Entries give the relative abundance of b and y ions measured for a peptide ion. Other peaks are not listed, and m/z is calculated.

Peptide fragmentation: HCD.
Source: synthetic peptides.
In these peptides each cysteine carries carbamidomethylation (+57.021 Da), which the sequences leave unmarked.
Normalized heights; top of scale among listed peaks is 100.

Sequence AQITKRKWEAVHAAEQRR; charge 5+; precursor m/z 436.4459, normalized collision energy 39
175.12 100 y1
200.10 35 b2
230.14 38 y3^2
289.82 20 y7^3
330.18 9 y5^2
365.70 47 y6^2
434.23 51 y7^2
459.28 5 y3
483.77 14 y8^2
519.28 25 y9^2
546.30 9 y13^3
583.80 14 y10^2
588.32 5 y4
589.00 10 y14^3
606.85 2 b10^2
622.68 25 y15^3
659.36 9 y5
660.37 5 y16^3
676.84 9 y11^2
730.40 10 y6
740.89 7 y12^2
867.45 4 y7
1311.75 2 b11

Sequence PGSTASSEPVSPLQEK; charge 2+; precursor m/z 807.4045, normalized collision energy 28
147.11 14 y1
155.08 15 b2
242.11 23 b3
276.16 10 y2
343.16 11 b4
404.21 4 y3
414.20 15 b5
501.23 14 b6
588.26 5 b7
614.35 41 y5
701.38 32 y6
717.30 35 b8
800.45 5 y7
897.50 100 y8
913.43 16 b10
1000.46 18 b11
1026.55 18 y9
1113.58 30 y10
1200.61 39 y11
1271.65 13 y12
1372.70 7 y13
1459.73 7 y14

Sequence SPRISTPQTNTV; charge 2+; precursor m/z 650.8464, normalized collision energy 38
118.09 6 y1
219.13 30 y2
341.19 15 b3
454.28 8 b4
541.31 15 b5
642.36 100 b6
867.47 68 b8
968.52 20 b9
1082.56 23 b10

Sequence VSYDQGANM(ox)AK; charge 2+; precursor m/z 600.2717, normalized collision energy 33
147.11 7 y1
187.11 24 b2
218.15 6 y2
365.19 9 y3
368.18 3 y7^2
425.69 5 y8^2
479.23 18 y4
507.22 19 y9^2
550.27 11 y5
550.74 2 y10^2
607.29 100 y6
735.35 20 y7
850.37 89 y8
1013.44 18 y9
1100.47 16 y10

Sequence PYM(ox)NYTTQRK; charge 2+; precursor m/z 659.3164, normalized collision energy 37
147.11 5 y1
261.12 94 b2
303.21 7 y2
408.16 30 b3
431.27 5 y3
522.20 7 b4
529.26 7 y8^2
532.32 33 y4
610.79 6 y9^2
633.37 72 y5
796.43 54 y6
910.47 100 y7
1057.51 40 y8

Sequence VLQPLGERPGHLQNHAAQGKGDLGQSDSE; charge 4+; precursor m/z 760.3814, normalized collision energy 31
148.06 38 y1
213.16 79 b2
235.09 63 y2
341.22 44 b3
350.12 6 y3
437.15 8 y4
622.23 9 y6
711.39 5 b20^3
735.32 11 y7
750.34 6 y15^2
830.06 5 y24^3
867.75 5 y25^3
871.39 4 y17^2
900.10 100 y26^3
907.36 5 y9
935.48 4 b27^3
942.79 4 y27^3
1073.50 6 y21^2
1092.48 14 y11
1220.54 4 y12
1244.58 5 y24^2
1291.58 16 y13
1349.65 4 y26^2
1362.61 10 y14

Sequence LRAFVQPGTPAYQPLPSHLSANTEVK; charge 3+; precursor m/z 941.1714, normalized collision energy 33
147.11 29 y1
246.18 35 y2
270.19 5 b2
358.22 10 b6^2
375.22 7 y3
485.78 12 b9^2
499.77 10 y9^2
543.28 5 y10^2
569.82 10 b11^2
587.37 18 b5
590.31 9 y5
591.81 46 y11^2
651.35 8 b12^2
661.35 10 y6
696.88 12 y13^2
715.42 100 b6
748.38 36 y7
763.91 6 b14^2
861.47 28 y8
869.50 14 b8
970.55 75 b9
998.53 14 y9
1085.56 14 y10
1138.64 38 b11
1182.61 96 y11
1295.70 9 y12
1301.70 28 b12
1392.75 50 y13
1429.76 35 b13
1639.90 14 b15

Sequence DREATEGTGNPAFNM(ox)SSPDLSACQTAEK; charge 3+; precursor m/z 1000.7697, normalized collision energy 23
147.11 5 y1
347.19 12 y3
448.24 9 y4
600.27 10 b12^2
610.28 58 y11^2
673.80 14 b13^2
702.31 20 b6
730.82 9 b14^2
736.33 21 y6
770.83 9 y14^2
804.34 37 b15^2
807.37 20 y7
827.86 17 y15^2
847.86 9 b16^2
860.37 16 b8
891.37 28 b17^2
894.40 41 y8
901.39 12 y16^2
917.40 9 b9
985.44 55 y18^2
1007.48 12 y9
1031.44 92 b10
1199.53 28 b12
1219.56 100 y11
1306.59 28 y12
1346.60 24 b13
1393.63 24 y13
1654.70 13 y15
1781.74 9 b17

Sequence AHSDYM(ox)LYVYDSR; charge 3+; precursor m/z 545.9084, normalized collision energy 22
175.12 1 y1
209.10 2 b2
262.15 22 y2
270.62 7 y4^2
320.16 9 y5^2
361.13 43 b6^2
377.18 14 y3
401.69 11 y6^2
417.68 29 b7^2
458.23 3 y7^2
499.21 29 b8^2
540.24 94 y4
548.74 4 b9^2
574.23 21 b5
639.31 100 y5
721.26 54 b6
802.37 48 y6
834.35 75 b7
915.46 16 y7
997.41 28 b8
1096.48 4 b9